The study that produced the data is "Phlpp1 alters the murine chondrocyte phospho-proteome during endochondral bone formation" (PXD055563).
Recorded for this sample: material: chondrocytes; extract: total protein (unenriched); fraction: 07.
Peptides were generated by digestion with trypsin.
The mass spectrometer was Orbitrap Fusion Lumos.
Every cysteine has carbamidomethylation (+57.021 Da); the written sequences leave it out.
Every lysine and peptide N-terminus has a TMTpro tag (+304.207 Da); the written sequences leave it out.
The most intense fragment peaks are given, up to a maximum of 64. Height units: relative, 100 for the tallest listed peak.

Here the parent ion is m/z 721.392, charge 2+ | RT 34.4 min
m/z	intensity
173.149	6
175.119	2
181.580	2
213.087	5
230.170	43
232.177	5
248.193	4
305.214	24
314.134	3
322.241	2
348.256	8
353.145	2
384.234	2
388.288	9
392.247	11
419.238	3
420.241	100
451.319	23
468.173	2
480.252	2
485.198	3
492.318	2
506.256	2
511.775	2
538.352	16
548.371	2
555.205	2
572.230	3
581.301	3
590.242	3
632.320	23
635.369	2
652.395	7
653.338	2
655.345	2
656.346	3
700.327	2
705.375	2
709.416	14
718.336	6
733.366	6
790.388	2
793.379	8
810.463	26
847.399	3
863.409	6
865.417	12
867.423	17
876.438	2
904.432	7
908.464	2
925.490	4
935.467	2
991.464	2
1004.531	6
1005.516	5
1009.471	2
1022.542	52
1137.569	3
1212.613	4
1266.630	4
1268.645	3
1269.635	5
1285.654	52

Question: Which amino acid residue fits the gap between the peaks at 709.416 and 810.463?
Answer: Measured gap 101.047 versus residue mass 101.048: a match to threonine (T).

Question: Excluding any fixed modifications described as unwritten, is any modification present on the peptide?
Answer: No modification to report.

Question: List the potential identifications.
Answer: DPDTGNSK 99%

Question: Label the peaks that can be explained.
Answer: [(213.087, "int PD"), (305.214, "whole tag"), (314.134, "int PDT"), (392.247, "a1+"), (420.241, "b1+"), (451.319, "y1+"), (485.198, "int PDTGN"), (511.775, "y7++"), (538.352, "y2+"), (572.230, "int PDTGNS"), (632.320, "b3+"), (635.369, "y3-NH3+"), (652.395, "y3+"), (705.375, "a4+"), (709.416, "y4+"), (733.366, "b4+"), (790.388, "b5+"), (810.463, "y5+"), (876.438, "a6+"), (904.432, "b6+"), (908.464, "y6-NH3+"), (925.490, "y6+"), (991.464, "b7+"), (1004.531, "y7-H2O+"), (1005.516, "y7-NH3+"), (1022.542, "y7+")]